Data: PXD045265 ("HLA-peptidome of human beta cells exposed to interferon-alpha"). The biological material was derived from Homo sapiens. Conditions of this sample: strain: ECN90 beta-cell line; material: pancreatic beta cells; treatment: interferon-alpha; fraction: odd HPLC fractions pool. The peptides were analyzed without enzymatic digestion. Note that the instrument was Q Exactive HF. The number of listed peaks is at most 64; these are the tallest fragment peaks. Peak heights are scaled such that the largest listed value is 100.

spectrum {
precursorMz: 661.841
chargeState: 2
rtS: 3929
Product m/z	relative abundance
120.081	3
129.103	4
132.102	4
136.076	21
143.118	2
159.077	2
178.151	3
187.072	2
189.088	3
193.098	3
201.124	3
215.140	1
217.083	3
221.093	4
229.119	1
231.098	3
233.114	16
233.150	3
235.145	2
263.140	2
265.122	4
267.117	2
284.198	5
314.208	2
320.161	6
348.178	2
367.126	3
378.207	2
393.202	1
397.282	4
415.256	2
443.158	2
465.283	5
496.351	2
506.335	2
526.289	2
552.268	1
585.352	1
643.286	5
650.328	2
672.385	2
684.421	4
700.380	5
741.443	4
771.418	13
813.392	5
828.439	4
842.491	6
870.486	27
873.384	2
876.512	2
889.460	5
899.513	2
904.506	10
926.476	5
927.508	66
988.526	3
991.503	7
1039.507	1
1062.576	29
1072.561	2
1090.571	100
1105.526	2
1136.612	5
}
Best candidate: GEPRFIAVGYVD
ID confidence: confident
Not ruled out: none found
Modified residues: none
Molecular formula: C61H91N15O18
Monoisotopic mass: 1321.6667 Da
Taxon: Homo sapiens
Measured neutral mass: 1321.667 Da
Annotation: 233.114 -> y2, 552.268 -> y5, 1136.612 -> y10, 187.072 -> b2, 700.380 -> b6, 771.418 -> b7, 870.486 -> b8, 927.508 -> b9, 1090.571 -> b10, 1072.561 -> b10-18, 159.077 -> a2, 672.385 -> a6, 842.491 -> a8, 899.513 -> a9, 1062.576 -> a10, 193.098 -> internal GY-28, 221.093 -> internal GY, 235.145 -> internal YV-28, 263.140 -> internal YV, 284.198 -> internal IAV, 320.161 -> internal VGY, 585.352 -> internal PRFIA, 684.421 -> internal PRFIAV, 120.081 -> imm. F, 136.076 -> imm. Y